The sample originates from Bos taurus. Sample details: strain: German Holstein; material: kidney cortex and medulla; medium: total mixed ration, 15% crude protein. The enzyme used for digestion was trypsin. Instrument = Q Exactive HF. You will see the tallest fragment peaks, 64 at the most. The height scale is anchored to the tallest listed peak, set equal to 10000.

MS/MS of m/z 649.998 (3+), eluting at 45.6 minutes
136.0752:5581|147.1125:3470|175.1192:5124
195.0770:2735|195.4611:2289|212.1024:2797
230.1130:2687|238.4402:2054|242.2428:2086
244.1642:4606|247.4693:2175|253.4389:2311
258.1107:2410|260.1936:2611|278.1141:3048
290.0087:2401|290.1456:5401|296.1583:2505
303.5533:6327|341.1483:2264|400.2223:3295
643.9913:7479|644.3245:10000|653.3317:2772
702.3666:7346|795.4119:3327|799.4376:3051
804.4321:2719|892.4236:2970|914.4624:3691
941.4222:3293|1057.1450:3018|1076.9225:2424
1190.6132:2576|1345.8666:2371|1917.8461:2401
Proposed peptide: QETSVVNYIDQRPAAEK
Certainty: very high, 99%
Modified residues: none; Molecular formula: C83H134N24O30; Calculated mass: 1946.9698 Da; Share of listed intensity explained: 50%; Protein's organism: Bos taurus; Neutral mass: 1946.972 Da
Marked peaks: imm. Y (136.0752), y1 (147.1125), a2 (230.1130), b2 (258.1107), internal NY (278.1141), b3-H2O (341.1483), y7++ (400.2223), p-H2O+++ (643.9913), b6 (644.3245), y12++ (702.3666), y14++ (795.4119), y7 (799.4376), b16-H2O++ (892.4236), y8 (914.4624), y10 (1190.6132)